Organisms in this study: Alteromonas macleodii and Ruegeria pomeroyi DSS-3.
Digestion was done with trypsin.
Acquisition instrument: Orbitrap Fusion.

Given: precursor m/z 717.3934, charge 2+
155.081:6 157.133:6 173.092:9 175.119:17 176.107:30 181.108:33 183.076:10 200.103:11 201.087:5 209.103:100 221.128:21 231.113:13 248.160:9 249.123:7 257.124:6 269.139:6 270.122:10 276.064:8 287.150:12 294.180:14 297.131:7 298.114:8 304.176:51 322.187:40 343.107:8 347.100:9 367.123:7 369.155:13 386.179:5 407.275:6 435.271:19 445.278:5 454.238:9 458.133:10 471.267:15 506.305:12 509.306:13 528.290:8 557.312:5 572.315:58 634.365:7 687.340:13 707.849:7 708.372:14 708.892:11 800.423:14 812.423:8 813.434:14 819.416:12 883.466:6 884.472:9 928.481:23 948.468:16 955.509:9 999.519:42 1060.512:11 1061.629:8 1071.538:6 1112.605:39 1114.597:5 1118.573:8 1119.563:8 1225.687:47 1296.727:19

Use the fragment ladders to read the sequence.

The precursor m/z of 717.3934 at charge 2+ translates to a neutral mass of 1432.772 Da.

With water plus a proton (19.018) as the starting point, the y ladder from the C-terminus reads:
y1 175.119: +156.101 = R
y? 471.267: +296.148 = a stretch of undetermined residues
y? 572.315: +101.048 = T
y? 687.340: +115.025 = D
y? 800.423: +113.083 = L/I
y? 928.481: +128.058 = Q
y? 999.519: +71.038 = A
y? 1112.605: +113.086 = L/I
y? 1225.687: +113.082 = L/I
y? 1296.727: +71.040 = A
From the last y ion to the whole peptide (MH+): 137.05 = H

The b ions, taken from the N-terminus, build up from a proton (1.007):
b2 209.103: +208.096 = possibly A + H
b3 322.187: +113.084 = L/I
b4 435.271: +113.084 = L/I
b5 506.305: +71.034 = A
b6 634.365: +128.060 = Q

So far the sequence reads HALLAQLDT(296.148 Da)R, with masses in place of the unread parts. L stands for leucine or isoleucine, which have the same mass.

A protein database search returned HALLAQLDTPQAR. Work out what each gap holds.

- PQA: calculated 296.148, observed 296.148
Total: 1432.779 Da calculated, 1432.772 Da from the precursor.

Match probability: 99%
Annotation:
175.119,y1 +R
471.267,y4 +PQA
572.315,y5 +T
687.340,y6 +D
800.423,y7 +L
928.481,y8 +Q
999.519,y9 +A
1112.605,y10 +L
1225.687,y11 +L
1296.727,y12 +A
209.103,b2 +HA
322.187,b3 +L
435.271,b4 +L
506.305,b5 +A
634.365,b6 +Q
454.238,y4-NH3
304.176,b3-H2O
181.108,a2
407.275,a4
200.103,internal-AQ
Likely interfering peptide: QWAVESASEQAVK, charge 2, m/z 716.86; its peaks: b3 386.179, y4 445.278, y8 819.416, y9 948.468, y11 1118.573